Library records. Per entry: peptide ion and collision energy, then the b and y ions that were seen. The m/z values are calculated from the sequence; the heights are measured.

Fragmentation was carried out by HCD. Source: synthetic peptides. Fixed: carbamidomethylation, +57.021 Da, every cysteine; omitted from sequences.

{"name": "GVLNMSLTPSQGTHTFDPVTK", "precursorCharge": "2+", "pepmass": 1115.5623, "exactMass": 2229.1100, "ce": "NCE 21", "data": {"248.160": [10, "y2"],"444.282": [100, "y4"],"515.265": [15, "b5"],"715.381": [13, "b7"],"816.428": [37, "b8"],"923.954": [13, "y17++"],"944.484": [11, "y8"],"980.975": [18, "y18++"],"991.986": [11, "b19++"],"1037.517": [19, "y19++"],"1042.510": [9, "b20++"],"1102.553": [11, "y10"],"1414.696": [91, "y13"],"1515.744": [26, "y14"],"1786.843": [44, "b17"]}}

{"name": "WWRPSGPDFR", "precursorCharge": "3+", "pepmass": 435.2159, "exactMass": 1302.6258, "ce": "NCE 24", "data": {"175.119": [3, "y1"],"265.137": [1, "b3++"],"267.637": [9, "y4++"],"296.148": [2, "y5++"],"322.187": [69, "y2"],"373.166": [1, "b2"],"385.690": [1, "b6++"],"388.190": [3, "y7++"],"437.214": [5, "y3"],"466.241": [31, "y8++"],"491.730": [2, "b8++"],"529.267": [1, "b3"],"534.267": [4, "y4"],"559.281": [100, "y9++"],"591.289": [3, "y5"],"678.321": [2, "y6"],"713.352": [1, "b5"],"770.373": [2, "b6"],"775.373": [8, "y7"]}}

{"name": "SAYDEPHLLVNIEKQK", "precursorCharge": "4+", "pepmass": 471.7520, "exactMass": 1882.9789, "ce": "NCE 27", "data": {"147.113": [3, "y1"],"159.076": [38, "b2"],"202.137": [1, "y3++"],"266.658": [1, "y4++"],"275.171": [4, "y2"],"322.140": [2, "b3"],"323.200": [2, "y5++"],"380.222": [5, "y6++"],"400.664": [1, "b7++"],"403.266": [6, "y3"],"407.915": [2, "y10+++"],"429.756": [3, "y7++"],"437.167": [1, "b4"],"440.266": [19, "y11+++"],"483.280": [2, "y12+++"],"486.298": [4, "y8++"],"513.748": [1, "b9++"],"521.623": [24, "y13+++"],"532.309": [15, "y4"],"542.840": [6, "y9++"],"563.282": [1, "b10++"],"575.977": [100, "y14+++"],"599.656": [5, "y15+++"],"611.369": [12, "y10++"],"620.304": [1, "b11++"],"645.393": [8, "y5"],"659.896": [59, "y11++"],"724.417": [22, "y12++"],"759.436": [14, "y6"],"781.930": [60, "y13++"],"805.415": [1, "b14++"],"858.504": [6, "y7"],"863.462": [3, "y14++"],"869.444": [2, "b15++"],"971.588": [5, "y8"],"1084.672": [3, "y9"],"1221.731": [1, "y10"]}}

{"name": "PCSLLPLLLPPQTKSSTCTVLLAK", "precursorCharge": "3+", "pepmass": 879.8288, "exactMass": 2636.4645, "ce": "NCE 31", "data": {"147.113": [7, "y1"],"218.150": [8, "y2"],"258.091": [29, "b2"],"331.234": [9, "y3"],"345.123": [27, "b3"],"444.318": [6, "y4"],"458.207": [43, "b4"],"543.386": [2, "y5"],"571.291": [35, "b5"],"604.339": [1, "y11++"],"668.344": [3, "b6"],"718.893": [1, "y13++"],"767.419": [4, "y14++"],"781.428": [12, "b7"],"804.465": [3, "y7"],"815.945": [100, "y15++"],"872.487": [11, "y16++"],"894.512": [16, "b8"],"929.029": [2, "y17++"],"992.544": [3, "y9"],"1007.596": [10, "b9"],"1034.098": [56, "y19++"],"1079.577": [6, "y10"],"1090.640": [5, "y20++"],"1147.182": [2, "y21++"],"1190.698": [5, "y22++"],"1207.672": [3, "y11"],"1270.713": [3, "y23++"],"1308.719": [3, "y12"],"1533.830": [9, "y14"],"1630.883": [26, "y15"]}}

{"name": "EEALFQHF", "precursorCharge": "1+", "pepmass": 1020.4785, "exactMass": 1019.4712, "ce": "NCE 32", "data": {"259.092": [11, "b2"],"303.145": [100, "y2"],"330.130": [49, "b3"],"431.204": [16, "y3"],"443.214": [22, "b4"],"578.272": [20, "y4"],"590.282": [10, "b5"],"691.356": [7, "y5"],"718.341": [5, "b6"],"762.393": [9, "y6"],"855.400": [18, "b7"]}}

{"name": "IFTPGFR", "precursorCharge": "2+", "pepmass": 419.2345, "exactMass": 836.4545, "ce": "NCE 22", "data": {"175.119": [2, "y1"],"238.634": [11, "y4++"],"261.160": [45, "b2"],"289.158": [13, "y5++"],"322.187": [1, "y2"],"362.207": [15, "b3"],"362.692": [1, "y6++"],"379.209": [4, "y3"],"476.262": [68, "y4"],"577.309": [100, "y5"],"724.378": [28, "y6"]}}

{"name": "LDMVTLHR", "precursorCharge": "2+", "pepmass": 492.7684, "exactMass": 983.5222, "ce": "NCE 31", "data": {"175.119": [17, "y1"],"229.118": [38, "b2"],"263.658": [2, "y4++"],"312.178": [13, "y2"],"313.193": [5, "y5++"],"360.159": [19, "b3"],"378.713": [18, "y6++"],"425.262": [18, "y3"],"436.226": [12, "y7++"],"459.227": [1, "b4"],"526.310": [100, "y4"],"560.275": [1, "b5"],"625.378": [52, "y5"],"673.359": [1, "b6"],"756.419": [47, "y6"],"810.418": [1, "b7"],"871.445": [38, "y7"]}}

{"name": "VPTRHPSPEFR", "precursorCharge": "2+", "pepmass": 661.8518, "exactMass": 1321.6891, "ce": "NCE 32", "data": {"175.119": [31, "y1"],"197.128": [3, "b2"],"322.187": [100, "y2"],"435.217": [4, "y7++"],"454.277": [26, "b4"],"501.262": [5, "b9++"],"513.267": [6, "y8++"],"548.283": [6, "y4"],"563.791": [4, "y9++"],"574.796": [7, "b10++"],"591.336": [13, "b5"],"612.318": [7, "y10++"],"635.315": [3, "y5"],"732.367": [43, "y6"],"775.421": [3, "b7"],"869.426": [36, "y7"],"1001.516": [71, "b9"],"1148.585": [12, "b10"]}}

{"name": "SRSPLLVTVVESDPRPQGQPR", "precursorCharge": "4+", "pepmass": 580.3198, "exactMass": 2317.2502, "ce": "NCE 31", "data": {"175.119": [4, "y1"],"272.172": [2, "y2"],"327.700": [2, "b6++"],"377.235": [3, "b7++"],"427.758": [4, "b8++"],"468.262": [100, "y8++"],"541.309": [7, "b5"],"569.292": [4, "y10++"],"633.813": [15, "y11++"],"654.393": [17, "b6"],"682.363": [5, "y6"],"683.347": [32, "y12++"],"732.881": [11, "y13++"],"753.462": [7, "b7"],"783.405": [11, "y14++"],"832.939": [2, "y15++"],"854.509": [6, "b8"],"953.578": [3, "b9"]}}

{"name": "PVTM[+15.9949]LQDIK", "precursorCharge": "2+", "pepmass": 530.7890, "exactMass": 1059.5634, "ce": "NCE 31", "data": {"147.113": [39, "y1"],"197.128": [55, "b2"],"260.197": [80, "y2"],"298.176": [21, "b3"],"375.224": [9, "y3"],"432.728": [7, "y7++"],"445.212": [9, "b4"],"503.282": [8, "y4"],"558.296": [11, "b5"],"616.366": [14, "y5"],"686.354": [8, "b6"],"763.402": [19, "y6"],"801.381": [45, "b7"],"864.450": [100, "y7"],"914.465": [5, "b8"],"963.518": [37, "y8"]}}

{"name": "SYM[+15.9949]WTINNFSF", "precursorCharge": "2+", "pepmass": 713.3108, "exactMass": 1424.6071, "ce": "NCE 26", "data": {"166.086": [100, "y1"],"253.118": [90, "y2"],"398.138": [28, "b3"],"400.187": [11, "y3"],"628.273": [11, "y5"],"798.349": [12, "b6"],"1026.435": [30, "b8"],"1173.503": [26, "b9"]}}